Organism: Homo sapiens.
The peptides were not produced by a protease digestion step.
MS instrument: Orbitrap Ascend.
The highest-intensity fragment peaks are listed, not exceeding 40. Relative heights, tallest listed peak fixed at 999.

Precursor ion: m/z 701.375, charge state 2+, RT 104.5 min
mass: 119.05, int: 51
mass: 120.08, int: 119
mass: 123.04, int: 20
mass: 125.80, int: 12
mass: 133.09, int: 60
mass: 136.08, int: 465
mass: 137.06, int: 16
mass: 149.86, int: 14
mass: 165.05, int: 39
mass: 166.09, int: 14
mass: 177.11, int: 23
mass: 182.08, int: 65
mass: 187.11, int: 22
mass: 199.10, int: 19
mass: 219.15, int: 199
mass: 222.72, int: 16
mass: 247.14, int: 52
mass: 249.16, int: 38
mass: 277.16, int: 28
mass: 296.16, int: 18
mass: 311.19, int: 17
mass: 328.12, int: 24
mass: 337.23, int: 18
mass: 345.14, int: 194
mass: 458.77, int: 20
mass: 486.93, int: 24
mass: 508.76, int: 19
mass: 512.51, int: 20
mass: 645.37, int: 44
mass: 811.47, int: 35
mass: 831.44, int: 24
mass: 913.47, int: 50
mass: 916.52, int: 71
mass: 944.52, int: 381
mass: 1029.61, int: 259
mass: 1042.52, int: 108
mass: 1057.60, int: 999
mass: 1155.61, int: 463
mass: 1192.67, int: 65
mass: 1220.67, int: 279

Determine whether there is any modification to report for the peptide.
No modifications to list.

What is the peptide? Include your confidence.
1. FVIEREGLLYY: 99%

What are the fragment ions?
immonium F at 120.08 | immonium Y at 136.08 | y1 at 182.08 | a2 at 219.15 | b2 at 247.14 | int LY-CO at 249.16 | int LY at 277.16 | y2 at 345.14 | b5 at 645.37 | b7 at 831.44 | y7 at 913.47 | a8 at 916.52 | b8 at 944.52 | a9 at 1029.61 | y8 at 1042.52 | b9 at 1057.60 | y9 at 1155.61 | a10 at 1192.67 | b10 at 1220.67

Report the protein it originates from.
Cadherin-17 (CDH17, Q12864), residues 70 to 80.

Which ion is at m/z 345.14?
That peak, m/z 345.14, is y2: the last 2 residues (YY), charge 1+.